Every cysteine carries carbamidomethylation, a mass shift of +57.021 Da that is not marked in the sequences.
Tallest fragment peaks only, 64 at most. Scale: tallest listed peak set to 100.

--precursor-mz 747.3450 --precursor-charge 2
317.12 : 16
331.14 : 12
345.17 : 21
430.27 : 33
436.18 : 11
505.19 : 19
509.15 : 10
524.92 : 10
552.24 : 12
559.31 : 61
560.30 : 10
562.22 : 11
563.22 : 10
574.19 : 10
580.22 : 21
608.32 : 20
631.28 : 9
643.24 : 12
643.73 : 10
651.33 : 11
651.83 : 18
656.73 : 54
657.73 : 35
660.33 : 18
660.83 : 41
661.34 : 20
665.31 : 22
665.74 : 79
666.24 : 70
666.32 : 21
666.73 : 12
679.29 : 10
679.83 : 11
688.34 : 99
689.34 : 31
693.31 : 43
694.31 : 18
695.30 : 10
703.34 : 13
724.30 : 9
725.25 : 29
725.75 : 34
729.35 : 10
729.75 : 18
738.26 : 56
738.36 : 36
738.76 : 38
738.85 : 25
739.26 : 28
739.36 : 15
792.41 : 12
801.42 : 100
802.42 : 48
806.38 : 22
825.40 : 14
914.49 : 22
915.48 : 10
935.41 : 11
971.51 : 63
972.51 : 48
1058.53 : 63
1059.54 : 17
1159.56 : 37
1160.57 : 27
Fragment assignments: y4 at 430.27 | y5 at 559.31 | y6 at 688.34 | y7 at 801.42 | y8 at 914.49 | y9 at 971.51 | y10 at 1058.53 | y11 at 1159.56 | y12++ at 660.33 | b4 at 436.18 | b6 at 580.22 | b7 at 693.31 | b8 at 806.38 | b9 at 935.41 | b3-H2O at 317.12 | b5-H2O at 505.19 | b6-H2O at 562.22 | a6 at 552.24 | a7 at 665.31 | prec-H2O++ at 738.26 | y5 13C at 560.30 | y6 13C at 689.34 | b7 13C at 694.31 | y7 13C at 802.42 | y8 13C at 915.48 | y9 13C at 972.51 | y10 13C at 1059.54 | y11 13C at 1160.57
Shortlist:
  SSCTSGILEERSPA 0.99
Molecular formula: C59H100N18O25S; Calculated monoisotopic mass: 1492.6828 Da; Bond coverage: 9 of 13; From protein: Cdc42 effector protein 4 (CDC42EP4, Q9H3Q1); Protein positions: 311-324; Observed mass: 1492.675 Da; Order not fixed by the main ion series: R11-A14

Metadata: Sample from Homo sapiens. Sample details: material: neural retina; clinical group: healthy (no visual impairment). The proteins were cleaved with chymotrypsin. MS instrument: timsTOF Pro 2. The fragment scans are low resolution (about ±0.5 m/z).